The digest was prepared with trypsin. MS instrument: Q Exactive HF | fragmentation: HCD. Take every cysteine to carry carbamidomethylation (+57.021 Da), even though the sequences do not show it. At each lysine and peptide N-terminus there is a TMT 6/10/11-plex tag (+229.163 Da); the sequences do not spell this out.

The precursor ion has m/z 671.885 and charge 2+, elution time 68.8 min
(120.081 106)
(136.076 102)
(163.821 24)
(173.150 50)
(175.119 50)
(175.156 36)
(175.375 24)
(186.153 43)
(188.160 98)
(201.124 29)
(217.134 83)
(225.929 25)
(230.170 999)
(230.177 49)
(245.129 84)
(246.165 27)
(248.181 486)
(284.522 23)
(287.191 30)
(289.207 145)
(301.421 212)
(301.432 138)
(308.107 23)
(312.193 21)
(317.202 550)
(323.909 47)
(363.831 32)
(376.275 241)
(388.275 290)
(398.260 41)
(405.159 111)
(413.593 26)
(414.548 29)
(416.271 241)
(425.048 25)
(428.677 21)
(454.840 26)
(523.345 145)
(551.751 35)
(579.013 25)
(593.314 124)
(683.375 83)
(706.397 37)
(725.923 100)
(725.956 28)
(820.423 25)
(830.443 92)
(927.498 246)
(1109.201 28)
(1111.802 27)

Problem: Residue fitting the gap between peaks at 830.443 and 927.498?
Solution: Measured gap 97.055 versus residue mass 97.053: a match to proline (P).

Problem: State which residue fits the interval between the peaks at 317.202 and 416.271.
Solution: Gap of 99.069 observed, consistent with residue mass 99.068 for valine (V).

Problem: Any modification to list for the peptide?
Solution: Nope.

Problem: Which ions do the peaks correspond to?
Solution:
- imm(F), 120.081
- intact tag, 230.170
- a1, 289.207
- b1, 317.202
- y1, 376.275
- a2, 388.275
- b2-H2O, 398.260
- internal PFC, 405.159
- b2, 416.271
- y2, 523.345
- y3, 683.375
- b5, 820.423
- y4, 830.443
- y5, 927.498

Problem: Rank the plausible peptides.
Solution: SVPFCFK
Posterior probability: 0.99
Could also be: none

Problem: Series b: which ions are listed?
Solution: b1, b2 and b5.

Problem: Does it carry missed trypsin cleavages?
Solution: No missed sites.

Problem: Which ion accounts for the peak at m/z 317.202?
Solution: Identity of m/z 317.202: b1 - the first residue (S), charge 1+.